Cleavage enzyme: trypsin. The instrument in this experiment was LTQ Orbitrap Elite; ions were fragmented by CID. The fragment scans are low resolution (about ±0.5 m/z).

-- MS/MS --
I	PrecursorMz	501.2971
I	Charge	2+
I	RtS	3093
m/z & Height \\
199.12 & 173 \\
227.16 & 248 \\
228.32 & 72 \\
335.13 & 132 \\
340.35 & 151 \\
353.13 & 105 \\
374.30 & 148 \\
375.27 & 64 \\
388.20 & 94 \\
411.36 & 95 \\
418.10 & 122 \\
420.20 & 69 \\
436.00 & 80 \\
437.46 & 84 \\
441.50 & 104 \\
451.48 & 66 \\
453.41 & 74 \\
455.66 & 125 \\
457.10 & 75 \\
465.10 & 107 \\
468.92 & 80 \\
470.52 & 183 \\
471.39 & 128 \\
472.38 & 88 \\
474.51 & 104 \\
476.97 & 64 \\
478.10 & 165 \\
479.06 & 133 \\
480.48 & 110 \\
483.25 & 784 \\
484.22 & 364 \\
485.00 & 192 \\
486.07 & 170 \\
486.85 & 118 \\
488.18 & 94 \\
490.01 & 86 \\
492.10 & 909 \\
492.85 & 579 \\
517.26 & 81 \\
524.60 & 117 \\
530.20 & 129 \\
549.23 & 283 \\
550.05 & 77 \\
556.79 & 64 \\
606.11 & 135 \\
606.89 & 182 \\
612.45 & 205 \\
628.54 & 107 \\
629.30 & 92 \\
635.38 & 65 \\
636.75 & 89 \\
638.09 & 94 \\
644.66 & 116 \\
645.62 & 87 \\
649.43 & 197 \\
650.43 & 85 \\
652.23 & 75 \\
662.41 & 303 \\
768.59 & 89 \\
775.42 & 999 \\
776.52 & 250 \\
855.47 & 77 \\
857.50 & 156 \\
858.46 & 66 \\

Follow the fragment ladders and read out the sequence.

Given a precursor m/z of 501.2971 and a charge of 2+, the neutral mass equals 1000.580 Da.

Stepping through the y ions from the C-terminus, beginning from water plus a proton (19.018):
y? 478.10: +459.08 = an unread stretch
y? 549.23: +71.13 = A
y? 662.41: +113.18 = L/I
y? 775.42: +113.01 = L/I
MH+ minus the last y ion: 226.17 = possibly E + P, or L/I + L/I (order not shown)

b series, N-terminal end first, starting from the mass of a proton (1.007):
b2 227.16: +226.15 = possibly E + P, or L/I + L/I (order not shown)
b3 340.35: +113.19 = L/I
b4 453.41: +113.06 = L/I
b? 768.59: +315.18 = possibly E + W (order not shown)
b? 855.47: +86.88 = S
Subtracting water and the last b ion from MH+: 128.11 = K/Q

Across the two ladders, b 768.59 to the complement of y 478.10: 244.10 = possibly D + E, or F + P, or L/I + M, or M(+15.99) + P (order not shown)

That gives (226.15 Da)LLA(244.10 Da)S(K/Q); these steps do not settle the rest. L = Leu or Ile.

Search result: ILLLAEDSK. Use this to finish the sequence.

226.15 Da is IL, whose residues add up to 226.168.
244.10 Da is ED, whose residues add up to 244.070.
The peptide's calculated mass is 1000.580 Da.

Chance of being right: 0.99
Matched peaks: 199.12 [a2], 227.16 [b2], 340.35 [b3], 388.20 [y7^2], 453.41 [b4], 478.10 [y4], 492.10 [parent-18^2], 549.23 [y5], 550.05 [y5 M+1], 635.38 [b6-18], 662.41 [y6], 768.59 [b7], 775.42 [y7], 776.52 [y7 M+1], 855.47 [b8]